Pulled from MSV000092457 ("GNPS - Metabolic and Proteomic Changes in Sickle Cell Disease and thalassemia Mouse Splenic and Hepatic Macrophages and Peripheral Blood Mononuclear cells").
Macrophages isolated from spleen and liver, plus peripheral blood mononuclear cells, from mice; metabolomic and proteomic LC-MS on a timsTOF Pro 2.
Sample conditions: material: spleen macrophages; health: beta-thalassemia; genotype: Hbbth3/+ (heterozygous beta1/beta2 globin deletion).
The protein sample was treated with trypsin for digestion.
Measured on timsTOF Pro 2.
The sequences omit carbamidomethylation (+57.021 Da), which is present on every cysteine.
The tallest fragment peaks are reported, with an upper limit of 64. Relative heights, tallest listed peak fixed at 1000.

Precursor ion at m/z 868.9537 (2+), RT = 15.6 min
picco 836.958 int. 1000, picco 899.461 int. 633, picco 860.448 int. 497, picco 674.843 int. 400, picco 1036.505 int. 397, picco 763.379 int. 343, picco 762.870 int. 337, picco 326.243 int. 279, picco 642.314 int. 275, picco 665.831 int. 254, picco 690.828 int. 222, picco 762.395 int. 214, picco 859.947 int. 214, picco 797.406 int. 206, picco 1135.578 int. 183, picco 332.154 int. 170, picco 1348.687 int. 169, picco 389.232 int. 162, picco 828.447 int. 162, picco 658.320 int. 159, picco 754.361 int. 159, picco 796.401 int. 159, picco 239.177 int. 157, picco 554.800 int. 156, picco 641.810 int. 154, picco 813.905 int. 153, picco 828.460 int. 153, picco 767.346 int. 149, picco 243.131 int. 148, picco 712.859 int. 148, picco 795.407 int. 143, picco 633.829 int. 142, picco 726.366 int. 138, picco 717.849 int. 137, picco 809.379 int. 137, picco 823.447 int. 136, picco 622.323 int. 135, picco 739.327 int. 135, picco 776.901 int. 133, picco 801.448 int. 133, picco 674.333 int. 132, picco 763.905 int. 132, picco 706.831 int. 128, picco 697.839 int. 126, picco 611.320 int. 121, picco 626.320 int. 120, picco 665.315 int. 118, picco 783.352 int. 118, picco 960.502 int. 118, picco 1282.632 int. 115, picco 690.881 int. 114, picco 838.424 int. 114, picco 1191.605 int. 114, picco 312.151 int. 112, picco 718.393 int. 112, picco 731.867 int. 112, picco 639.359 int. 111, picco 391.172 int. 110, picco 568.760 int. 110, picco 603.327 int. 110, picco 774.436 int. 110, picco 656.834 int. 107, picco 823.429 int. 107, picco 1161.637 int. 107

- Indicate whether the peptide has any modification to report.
  Yes. To report: oxidation on M5.

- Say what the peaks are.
  389.23 -> y3 +LEK, 762.40 -> y7, 899.46 -> y8 +H, 1036.51 -> y9 +H, 1135.58 -> y10 +V, 1282.63 -> y11 +M(ox), 641.81 -> y11(2+), 762.87 -> y13(2+) +LE, 326.24 -> b3 +LVL, 1348.69 -> b12, 674.84 -> b12(2+), 754.36 -> y13-NH3(2+), 622.32 -> b11-H2O(2+), 665.83 -> b12-H2O(2+), 859.95 -> precursor-H2O(2+), 860.45 -> precursor-NH3(2+)

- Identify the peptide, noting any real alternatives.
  {"LVLEM(ox)VHHNTASLEK": 0.99}